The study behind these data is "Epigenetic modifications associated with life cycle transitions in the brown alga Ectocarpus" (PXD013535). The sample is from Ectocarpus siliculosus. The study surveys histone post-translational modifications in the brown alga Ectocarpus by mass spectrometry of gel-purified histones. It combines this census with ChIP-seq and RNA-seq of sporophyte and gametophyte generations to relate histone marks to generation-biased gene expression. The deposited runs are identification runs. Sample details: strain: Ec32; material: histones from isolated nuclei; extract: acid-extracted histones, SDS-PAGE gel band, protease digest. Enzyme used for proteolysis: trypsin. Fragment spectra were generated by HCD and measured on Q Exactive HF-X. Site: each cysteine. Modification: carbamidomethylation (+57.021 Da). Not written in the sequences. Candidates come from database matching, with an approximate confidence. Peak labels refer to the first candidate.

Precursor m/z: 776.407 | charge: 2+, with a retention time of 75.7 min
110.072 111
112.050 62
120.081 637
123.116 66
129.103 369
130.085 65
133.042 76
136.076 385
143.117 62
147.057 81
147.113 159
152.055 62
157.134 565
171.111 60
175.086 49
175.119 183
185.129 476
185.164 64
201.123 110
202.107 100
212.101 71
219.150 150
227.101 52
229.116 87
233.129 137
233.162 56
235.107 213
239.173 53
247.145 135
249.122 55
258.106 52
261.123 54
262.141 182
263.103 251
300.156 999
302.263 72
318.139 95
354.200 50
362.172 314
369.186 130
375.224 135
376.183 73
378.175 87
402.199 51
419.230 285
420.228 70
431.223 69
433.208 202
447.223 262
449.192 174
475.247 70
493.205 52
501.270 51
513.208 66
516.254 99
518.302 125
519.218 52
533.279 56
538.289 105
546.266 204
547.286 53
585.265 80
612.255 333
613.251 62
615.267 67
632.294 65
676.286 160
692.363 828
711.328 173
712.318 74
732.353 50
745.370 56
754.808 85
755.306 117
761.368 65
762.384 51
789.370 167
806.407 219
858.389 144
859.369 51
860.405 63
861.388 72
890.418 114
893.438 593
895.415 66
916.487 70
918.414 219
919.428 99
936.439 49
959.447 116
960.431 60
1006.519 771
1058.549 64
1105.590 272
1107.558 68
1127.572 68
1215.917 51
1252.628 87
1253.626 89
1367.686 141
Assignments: 120.081 imm F, 129.103 y1-H2O, 130.085 y1-NH3, 136.076 imm Y, 147.113 y1, 157.134 a2, 185.129 b2, 201.123 LS internal, 212.101 NP internal, 219.150 FV-CO internal, 229.116 LD internal, 235.107 DF-CO internal, 247.145 FV internal, 262.141 y2, 263.103 DF internal, 300.156 b3, 362.172 DFV internal, 375.224 y3, 419.230 a4, 447.223 b4, 538.289 y4, 692.363 y6, 806.407 y7, 893.438 y8, 1006.519 y9, 1105.590 y10, 1367.686 y12
Leading candidate: ALDFVLSNPGYIDK, 99%
Formula: C72H110N16O22
Theoretical neutral mass: 1550.7981 Da
Bonds covered: 11 of 13
Organism: Ectocarpus siliculosus
Observed mass: 1550.799 Da